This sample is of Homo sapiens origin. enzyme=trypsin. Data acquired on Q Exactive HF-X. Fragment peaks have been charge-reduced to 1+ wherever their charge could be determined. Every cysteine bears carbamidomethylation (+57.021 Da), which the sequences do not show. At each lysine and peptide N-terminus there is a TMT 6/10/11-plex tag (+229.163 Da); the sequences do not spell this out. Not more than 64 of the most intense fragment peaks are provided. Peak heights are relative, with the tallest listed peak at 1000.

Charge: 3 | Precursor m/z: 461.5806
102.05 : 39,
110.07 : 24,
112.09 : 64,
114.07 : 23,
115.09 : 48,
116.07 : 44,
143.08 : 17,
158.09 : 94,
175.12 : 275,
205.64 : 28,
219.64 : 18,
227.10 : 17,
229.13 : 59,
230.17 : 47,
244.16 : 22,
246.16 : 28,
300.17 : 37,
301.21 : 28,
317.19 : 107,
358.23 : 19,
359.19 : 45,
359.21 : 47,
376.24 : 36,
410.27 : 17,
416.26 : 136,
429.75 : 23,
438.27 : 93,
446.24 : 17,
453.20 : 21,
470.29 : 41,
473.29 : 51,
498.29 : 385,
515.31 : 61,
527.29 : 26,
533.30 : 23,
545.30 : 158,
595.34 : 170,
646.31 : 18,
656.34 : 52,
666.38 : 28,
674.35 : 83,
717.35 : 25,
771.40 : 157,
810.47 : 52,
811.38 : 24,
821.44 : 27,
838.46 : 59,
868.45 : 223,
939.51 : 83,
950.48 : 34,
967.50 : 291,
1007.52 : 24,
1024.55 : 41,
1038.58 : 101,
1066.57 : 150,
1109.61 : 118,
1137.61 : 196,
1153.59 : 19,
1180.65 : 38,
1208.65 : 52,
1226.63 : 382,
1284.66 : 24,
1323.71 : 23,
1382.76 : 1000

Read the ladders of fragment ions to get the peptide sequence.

Since the precursor at m/z 461.5806 has charge 3+, its neutral mass is 1381.720 Da.

We read the y series from the C-terminus, starting from water plus a proton (19.018):
y1 175.12: +156.10 = R
y2 246.16: +71.04 = A
y3 317.19: +71.03 = A
y4 446.24: +129.05 = E
y6 646.31: +200.07 = possibly A + E
y7 717.35: +71.04 = A
Subtract the last y ion from the whole peptide (MH+): 665.38 = unidentified residues

The b series goes from the N-terminus, and its starting value is a proton (1.007):
b1 301.21: +300.20 = A with the terminal +229.16
b2 438.27: +137.06 = H
b4 666.38: +228.11 = possibly D + L/I, or E + V, or M + P

That gives AH(228.11 Da)A(200.07 Da)EAAR; these steps do not settle the rest.

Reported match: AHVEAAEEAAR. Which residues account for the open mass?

228.11: VE, 228.111 by calculation
200.07: AE, 200.080 by calculation
Calculated mass 1381.715 Da; observed 1381.720 Da.

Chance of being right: 0.99
Peak identities:
- imm E, 102.05
- imm H, 110.07
- imm R-NH3, 112.09
- y1-NH3, 158.09
- y1, 175.12
- b2²⁺, 219.64
- y2-NH3, 229.13
- cleaved tag, 230.17
- y2, 246.16
- y3-NH3, 300.17
- b1, 301.21
- y3, 317.19
- a2, 410.27
- b2, 438.27
- y4, 446.24
- y6, 646.31
- b4, 666.38
- y7, 717.35